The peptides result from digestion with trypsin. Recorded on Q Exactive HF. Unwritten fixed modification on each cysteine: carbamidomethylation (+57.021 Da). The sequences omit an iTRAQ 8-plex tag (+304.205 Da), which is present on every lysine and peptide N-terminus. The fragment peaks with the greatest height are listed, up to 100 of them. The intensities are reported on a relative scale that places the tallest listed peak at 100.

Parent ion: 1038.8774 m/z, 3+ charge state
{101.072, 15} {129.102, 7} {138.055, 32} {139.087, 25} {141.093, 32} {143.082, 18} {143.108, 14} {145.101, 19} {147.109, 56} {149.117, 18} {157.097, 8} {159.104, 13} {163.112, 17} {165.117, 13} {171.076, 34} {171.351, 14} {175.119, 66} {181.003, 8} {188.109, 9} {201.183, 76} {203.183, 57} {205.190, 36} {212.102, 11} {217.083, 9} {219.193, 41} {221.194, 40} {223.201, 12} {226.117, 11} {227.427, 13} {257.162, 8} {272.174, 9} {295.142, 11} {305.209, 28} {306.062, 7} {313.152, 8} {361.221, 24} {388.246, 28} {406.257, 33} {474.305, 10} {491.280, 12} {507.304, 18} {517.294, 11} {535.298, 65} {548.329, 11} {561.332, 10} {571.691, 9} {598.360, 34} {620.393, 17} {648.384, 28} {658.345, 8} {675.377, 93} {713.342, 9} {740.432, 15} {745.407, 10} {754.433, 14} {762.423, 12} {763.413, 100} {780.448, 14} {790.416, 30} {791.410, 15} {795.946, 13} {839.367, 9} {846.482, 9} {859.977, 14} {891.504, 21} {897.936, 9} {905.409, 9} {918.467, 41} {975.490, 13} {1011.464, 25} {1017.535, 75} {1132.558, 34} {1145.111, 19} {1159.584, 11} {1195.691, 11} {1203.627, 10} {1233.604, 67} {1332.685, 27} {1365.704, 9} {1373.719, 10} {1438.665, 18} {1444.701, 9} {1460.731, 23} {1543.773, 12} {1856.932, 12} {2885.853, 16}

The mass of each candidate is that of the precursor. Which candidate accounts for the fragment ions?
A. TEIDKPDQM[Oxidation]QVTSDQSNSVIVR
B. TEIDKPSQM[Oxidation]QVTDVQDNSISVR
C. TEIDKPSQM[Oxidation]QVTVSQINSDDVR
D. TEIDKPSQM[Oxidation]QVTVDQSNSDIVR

B: TEIDKPSQM[Oxidation]QVTDVQDNSISVR. Number of matched b and y ions: 8 for A, 19 for B, 12 for C and 14 for D.

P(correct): 0.99
Annotation:
mz,ion
101.072,imm(Q)
175.119,y1
217.083,internal TD
257.162,y2-NH3
295.142,internal PSQ-H2O
313.152,internal PSQ
361.221,y3
406.257,b1
474.305,y4
507.304,a2
517.294,b2-H2O
535.298,b2
561.332,y5
598.360,b5++
620.393,a3
648.384,b3
658.345,y6-NH3
675.377,y6
745.407,b4-H2O
754.433,b8++
763.413,b4
790.416,y7
918.467,y8
1017.535,y9
1132.558,y10
1195.691,b5
1233.604,y11
1332.685,y12
1460.731,y13
1543.773,y14-CH4SO